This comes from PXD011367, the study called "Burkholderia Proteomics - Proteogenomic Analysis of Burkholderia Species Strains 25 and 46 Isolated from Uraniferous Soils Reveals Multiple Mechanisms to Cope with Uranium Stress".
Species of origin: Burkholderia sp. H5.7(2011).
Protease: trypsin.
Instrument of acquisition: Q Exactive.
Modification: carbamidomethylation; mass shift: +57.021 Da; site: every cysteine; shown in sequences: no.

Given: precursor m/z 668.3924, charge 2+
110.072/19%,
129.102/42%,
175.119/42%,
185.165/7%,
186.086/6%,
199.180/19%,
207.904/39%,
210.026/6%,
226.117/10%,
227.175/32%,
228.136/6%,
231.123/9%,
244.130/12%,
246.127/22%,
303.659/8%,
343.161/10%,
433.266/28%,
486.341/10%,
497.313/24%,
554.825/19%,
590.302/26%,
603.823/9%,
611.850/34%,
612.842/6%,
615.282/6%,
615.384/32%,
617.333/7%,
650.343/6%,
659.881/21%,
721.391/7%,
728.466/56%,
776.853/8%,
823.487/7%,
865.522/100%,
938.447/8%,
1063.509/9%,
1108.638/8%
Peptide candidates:
1. INDKHIEVIVR (prob. 99%)
Calculated monoisotopic mass: 1334.7670 Da; Error: +2.4 ppm; Share of listed intensity explained: 63%; Cleavages seen: 8 of 10; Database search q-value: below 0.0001; Order taken from the database: V8-V10
Ions assigned: Imm-H at 110.072 | y1 at 175.119 | b2 at 228.136 | int DK at 244.130 | b3 at 343.161 | y7^2+ at 433.266 | y4 at 486.341 | y8^2+ at 497.313 | y9^2+ at 554.825 | b5-H2O at 590.302 | y10^2+ at 611.850 | y5 at 615.384 | prec-NH3^2+ at 659.881 | b6 at 721.391 | y6 at 728.466 | y7 at 865.522 | y9 at 1108.638